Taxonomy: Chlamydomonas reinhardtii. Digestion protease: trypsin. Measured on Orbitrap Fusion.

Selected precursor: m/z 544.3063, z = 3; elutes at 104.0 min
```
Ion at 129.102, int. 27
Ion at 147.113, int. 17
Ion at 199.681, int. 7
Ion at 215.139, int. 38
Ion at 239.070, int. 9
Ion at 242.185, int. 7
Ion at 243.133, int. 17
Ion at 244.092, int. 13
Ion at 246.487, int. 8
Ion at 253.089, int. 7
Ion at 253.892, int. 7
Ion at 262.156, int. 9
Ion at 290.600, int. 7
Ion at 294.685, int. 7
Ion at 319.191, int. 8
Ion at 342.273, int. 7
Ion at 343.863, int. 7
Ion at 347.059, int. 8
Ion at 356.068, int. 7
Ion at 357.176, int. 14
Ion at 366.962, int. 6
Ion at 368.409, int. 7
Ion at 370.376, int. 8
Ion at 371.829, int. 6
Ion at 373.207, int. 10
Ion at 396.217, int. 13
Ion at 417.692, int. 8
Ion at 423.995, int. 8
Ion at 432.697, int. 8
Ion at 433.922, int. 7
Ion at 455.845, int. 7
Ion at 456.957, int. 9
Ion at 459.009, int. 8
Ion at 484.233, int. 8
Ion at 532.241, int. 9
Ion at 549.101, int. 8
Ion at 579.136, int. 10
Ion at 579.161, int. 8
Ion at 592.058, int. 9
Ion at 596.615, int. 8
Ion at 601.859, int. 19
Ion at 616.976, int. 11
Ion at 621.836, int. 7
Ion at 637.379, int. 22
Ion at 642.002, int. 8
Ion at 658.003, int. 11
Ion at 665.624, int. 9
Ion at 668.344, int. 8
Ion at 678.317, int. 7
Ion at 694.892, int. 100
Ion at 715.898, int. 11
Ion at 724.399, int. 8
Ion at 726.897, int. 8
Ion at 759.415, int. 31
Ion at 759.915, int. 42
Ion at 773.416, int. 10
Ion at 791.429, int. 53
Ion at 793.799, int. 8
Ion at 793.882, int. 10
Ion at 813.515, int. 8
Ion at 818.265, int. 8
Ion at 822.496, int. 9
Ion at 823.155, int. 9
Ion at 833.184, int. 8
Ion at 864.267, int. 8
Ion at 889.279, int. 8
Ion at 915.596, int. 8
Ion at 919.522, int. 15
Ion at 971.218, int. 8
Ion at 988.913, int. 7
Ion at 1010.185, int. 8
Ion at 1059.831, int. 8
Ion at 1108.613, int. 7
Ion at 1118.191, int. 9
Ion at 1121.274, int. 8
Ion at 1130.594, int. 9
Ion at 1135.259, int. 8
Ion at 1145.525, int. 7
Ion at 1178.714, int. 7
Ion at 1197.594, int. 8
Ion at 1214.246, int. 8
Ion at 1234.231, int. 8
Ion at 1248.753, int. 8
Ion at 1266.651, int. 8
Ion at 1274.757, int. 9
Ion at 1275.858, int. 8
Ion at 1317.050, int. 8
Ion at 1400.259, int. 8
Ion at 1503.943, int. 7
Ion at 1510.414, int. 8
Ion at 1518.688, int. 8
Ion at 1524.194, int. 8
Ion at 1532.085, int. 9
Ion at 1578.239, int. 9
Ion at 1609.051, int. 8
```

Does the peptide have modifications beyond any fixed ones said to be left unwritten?
No modification to report.

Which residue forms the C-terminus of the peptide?
Lysine, symbol K.

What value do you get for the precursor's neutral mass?
1629.897 Da, the result of (m/z minus 1.00728) times 3.

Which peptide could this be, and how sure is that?
LEDAGLLKPFTDAIK (confident, 99%)

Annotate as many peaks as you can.
| m/z | ion |
|---|---|
| 147.113 | y1 |
| 791.429 | y7 |
| 396.217 | y7(2+) |
| 919.522 | y8 |
| 601.859 | y11(2+) |
| 637.379 | y12(2+) |
| 694.892 | y13(2+) |
| 759.415 | y14(2+) |
| 243.133 | b2 |
| 129.102 | y1-H2O |
| 242.185 | y2-H2O |
| 773.416 | y7-H2O |
| 215.139 | a2 |
| 244.092 | int. DAG |
| 357.176 | int. DAGL |
| 532.241 | int. PFTDA |
| 759.915 | y14(2+) 13C |

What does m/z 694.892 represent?
That peak, m/z 694.892, is y13(2+): the last 13 residues (DAGLLKPFTDAIK), charge 2+.